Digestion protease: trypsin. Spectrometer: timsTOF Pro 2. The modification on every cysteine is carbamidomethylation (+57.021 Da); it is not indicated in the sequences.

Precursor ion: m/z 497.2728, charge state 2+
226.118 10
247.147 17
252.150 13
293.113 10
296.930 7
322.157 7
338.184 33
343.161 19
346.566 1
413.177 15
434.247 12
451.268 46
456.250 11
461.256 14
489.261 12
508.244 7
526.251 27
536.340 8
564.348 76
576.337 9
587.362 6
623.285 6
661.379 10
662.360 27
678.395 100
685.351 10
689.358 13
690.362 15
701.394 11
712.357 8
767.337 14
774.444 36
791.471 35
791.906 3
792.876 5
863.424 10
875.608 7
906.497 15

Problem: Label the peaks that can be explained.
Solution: y2 = 338.18, int(DLN) = 343.16, y3-NH3 = 434.25, y3 = 451.27, b5-NH3 = 526.25, y4 = 564.35, y5-NH3 = 661.38, y5 = 678.40, y6-NH3 = 774.44, y6 = 791.47, y7 = 906.50

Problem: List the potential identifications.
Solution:
- SDLNLLYR (0.99)

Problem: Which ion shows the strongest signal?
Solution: m/z 678.395: y5, the last 5 residues (NLLYR), charge 1+.